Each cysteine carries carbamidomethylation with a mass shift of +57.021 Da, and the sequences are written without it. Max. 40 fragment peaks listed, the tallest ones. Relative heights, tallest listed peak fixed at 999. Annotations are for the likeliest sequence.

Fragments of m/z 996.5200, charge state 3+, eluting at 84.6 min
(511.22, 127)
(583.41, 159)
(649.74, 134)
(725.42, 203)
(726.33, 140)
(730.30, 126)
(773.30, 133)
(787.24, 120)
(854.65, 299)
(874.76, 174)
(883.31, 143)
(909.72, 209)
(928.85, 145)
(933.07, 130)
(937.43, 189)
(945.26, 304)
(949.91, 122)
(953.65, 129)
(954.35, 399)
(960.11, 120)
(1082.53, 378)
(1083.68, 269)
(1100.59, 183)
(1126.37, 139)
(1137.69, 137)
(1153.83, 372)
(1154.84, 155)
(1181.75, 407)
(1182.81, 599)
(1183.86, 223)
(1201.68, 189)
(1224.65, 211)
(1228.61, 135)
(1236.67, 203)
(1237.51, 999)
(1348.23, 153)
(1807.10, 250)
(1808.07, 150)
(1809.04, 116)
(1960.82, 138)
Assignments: 1181.75 (b12) | 1082.53 (y13) | 1153.83 (y14) | 1083.68 (y13 isotope) | 1807.10 (y23) | 1224.65 (y15) | 1236.67 (b30^2) | 1154.84 (y14 isotope) | 1808.07 (y23 isotope) | 953.65 (b22^2 or a10)
Peptide matches:
1. LIAAGNEKLATVPSGGAAAAAAPAAAGGAAPAAEE | uncertain, 60%
Measured neutral mass: 2986.538 Da

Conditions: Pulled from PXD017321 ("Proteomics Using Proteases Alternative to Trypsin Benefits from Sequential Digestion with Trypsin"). Source organism: Schizosaccharomyces pombe OY26. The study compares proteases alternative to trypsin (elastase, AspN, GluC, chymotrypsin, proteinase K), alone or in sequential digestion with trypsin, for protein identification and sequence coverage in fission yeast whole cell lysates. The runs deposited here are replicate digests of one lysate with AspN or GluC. Experimental condition: strain: oy26; material: whole cell lysate; extract: in-gel digest with GluC. Digestion was done with Glu-C. Fragmentation: CID; instrument: LTQ Orbitrap Elite. Fragment tolerance: 0.5 m/z.